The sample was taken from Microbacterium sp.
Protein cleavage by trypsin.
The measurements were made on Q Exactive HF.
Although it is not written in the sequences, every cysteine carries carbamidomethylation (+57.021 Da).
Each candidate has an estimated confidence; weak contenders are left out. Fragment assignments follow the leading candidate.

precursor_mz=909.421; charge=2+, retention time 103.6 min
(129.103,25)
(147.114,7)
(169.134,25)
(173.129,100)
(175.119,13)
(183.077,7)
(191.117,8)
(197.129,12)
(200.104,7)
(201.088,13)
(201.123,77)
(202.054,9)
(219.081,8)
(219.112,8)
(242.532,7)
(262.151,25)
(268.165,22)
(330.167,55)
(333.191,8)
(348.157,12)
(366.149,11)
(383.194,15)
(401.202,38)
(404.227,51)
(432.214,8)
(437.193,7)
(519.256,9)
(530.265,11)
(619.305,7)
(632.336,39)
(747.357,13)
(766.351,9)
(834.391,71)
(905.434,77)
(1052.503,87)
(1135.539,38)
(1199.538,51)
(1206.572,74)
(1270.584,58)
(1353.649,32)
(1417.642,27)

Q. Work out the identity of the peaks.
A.
* 173.129 = a2
* 175.119 = y1
* 183.077 = EA-H2O internal
* 191.117 = AF-CO internal
* 201.088 = EA internal
* 201.123 = b2
* 219.081 = AM[Oxidation] internal
* 219.112 = AF internal
* 262.151 = y2
* 330.167 = b3
* 333.191 = y3
* 348.157 = EAF internal
* 366.149 = FAM[Oxidation] internal
* 383.194 = b4-H2O
* 401.202 = b4
* 404.227 = y4
* 519.256 = y5
* 530.265 = b5-H2O
* 619.305 = b6
* 632.336 = y6
* 747.357 = y7
* 766.351 = b7
* 834.391 = y8
* 905.434 = y9
* 1052.503 = y10
* 1135.539 = y11-CH4SO
* 1199.538 = y11
* 1206.572 = y12-CH4SO
* 1270.584 = y12
* 1353.649 = y13-CH4SO
* 1417.642 = y13

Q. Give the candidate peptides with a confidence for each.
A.
1. SLEAFAM[Oxidation]FASDLDAASR 0.99

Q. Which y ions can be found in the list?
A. y1, y2, y3, y4, y5, y6, y7, y8, y9, y10, y11, y12 and y13.

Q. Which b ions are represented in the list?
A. b2, b3, b4, b6 and b7.